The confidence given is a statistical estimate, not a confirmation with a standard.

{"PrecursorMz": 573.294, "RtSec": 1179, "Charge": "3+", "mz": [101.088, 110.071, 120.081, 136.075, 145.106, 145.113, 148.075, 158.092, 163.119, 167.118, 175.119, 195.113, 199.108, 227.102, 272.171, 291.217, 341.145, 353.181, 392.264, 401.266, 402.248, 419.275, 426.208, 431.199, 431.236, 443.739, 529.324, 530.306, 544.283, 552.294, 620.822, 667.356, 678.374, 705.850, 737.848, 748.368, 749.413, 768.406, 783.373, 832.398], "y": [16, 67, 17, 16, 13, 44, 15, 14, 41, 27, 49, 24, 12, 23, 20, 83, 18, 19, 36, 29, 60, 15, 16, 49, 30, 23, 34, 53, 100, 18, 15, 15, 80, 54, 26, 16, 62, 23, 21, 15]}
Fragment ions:
291.22 → y1
419.28 → y2
678.37 → y4
749.41 → y5
443.74 → y6²⁺
737.85 → y11²⁺
832.40 → b6
401.27 → y2-H2O
402.25 → y2-NH3
529.32 → y3-H2O
530.31 → y3-NH3
705.85 → y11-CH4SO²⁺
667.36 → b5-H2O
768.41 → b6-CH4SO
341.15 → int. PEN
110.07 → imm. H
Putative peptide: (itraq4)-VPENTM(ox)HAMQQK(itraq4)
Probability correct: 0.99
Modifications: an iTRAQ 4-plex tag on the N-terminus, oxidation on M6 and an iTRAQ 4-plex tag on K12 | Molecular formula: C66[13C]6H120N20[15N]2O22S2 | Calculated monoisotopic mass: 1716.8531 Da | Bonds covered: 6 of 11 | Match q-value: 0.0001 | From protein: Alpha-actinin-1 (ACTN1, P12814) | Species: Homo sapiens | Neutral mass: 1716.860 Da

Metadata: Taxon: Homo sapiens. Conditions of this sample: material: brain vessel tissue; groups in itraq mix: control and three intracranial aneurysm subgroups (pooled). The digesting enzyme was trypsin. The mass spectrometer used was LTQ Orbitrap, with HCD as the fragmentation method.